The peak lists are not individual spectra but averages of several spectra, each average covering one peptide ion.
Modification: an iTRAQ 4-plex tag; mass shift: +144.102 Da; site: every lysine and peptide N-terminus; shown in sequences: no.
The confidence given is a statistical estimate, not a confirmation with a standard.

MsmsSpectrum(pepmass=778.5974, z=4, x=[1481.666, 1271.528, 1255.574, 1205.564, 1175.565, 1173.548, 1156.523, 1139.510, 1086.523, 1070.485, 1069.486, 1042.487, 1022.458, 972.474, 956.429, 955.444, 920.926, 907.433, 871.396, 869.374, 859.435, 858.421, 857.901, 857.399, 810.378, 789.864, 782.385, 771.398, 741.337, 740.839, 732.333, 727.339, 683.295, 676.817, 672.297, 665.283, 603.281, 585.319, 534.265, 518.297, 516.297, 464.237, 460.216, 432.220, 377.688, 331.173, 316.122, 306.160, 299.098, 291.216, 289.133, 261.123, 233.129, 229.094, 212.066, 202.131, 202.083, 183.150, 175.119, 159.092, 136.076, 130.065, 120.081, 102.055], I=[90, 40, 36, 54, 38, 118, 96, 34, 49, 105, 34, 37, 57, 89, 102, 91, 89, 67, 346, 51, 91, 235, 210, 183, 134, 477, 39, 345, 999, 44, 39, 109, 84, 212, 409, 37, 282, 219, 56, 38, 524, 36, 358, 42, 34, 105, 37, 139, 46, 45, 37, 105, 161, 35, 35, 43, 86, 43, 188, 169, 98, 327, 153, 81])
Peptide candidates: {"GEEPDVRYDFEPYVSNNSWS(ph)PIMR": 0.99}
Modified residues: phosphorylation on S20
Share of listed intensity explained: 75%
Bond coverage: 16 of 23
Fragment annotation: 175.119 y1, 306.160 y2, 516.297 y4, 683.295 y5, 869.374 y6, 1271.528 y10, 202.131 b1, 331.173 b2, 460.216 b3, 672.297 b5, 464.237 b7²⁺, 1205.564 b9, 603.281 b9²⁺, 676.817 b10²⁺, 1481.666 b11, 741.337 b11²⁺, 789.864 b12²⁺, 871.396 b13²⁺, 920.926 b14²⁺, 289.133 y2-NH3, 585.319 y5-H3PO4, 665.283 y5-H2O, 771.398 y6-H3PO4, 972.474 y8-H3PO4, 1086.523 y9-H3PO4, 1173.548 y10-H3PO4, 732.333 b11-H2O²⁺, 955.444 b15-H2O²⁺, 1069.486 b17-H2O²⁺, 432.220 a3, 202.083 internal-SN, 229.094 internal-NN, 233.129 internal-PY-CO, 261.123 internal-PY, 316.122 internal-SNN, 534.265 internal-DVRY, 102.055 immonium E, 120.081 immonium F, 136.076 immonium Y, 159.092 immonium W

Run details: This one is from Mus musculus. Fragmentation by HCD.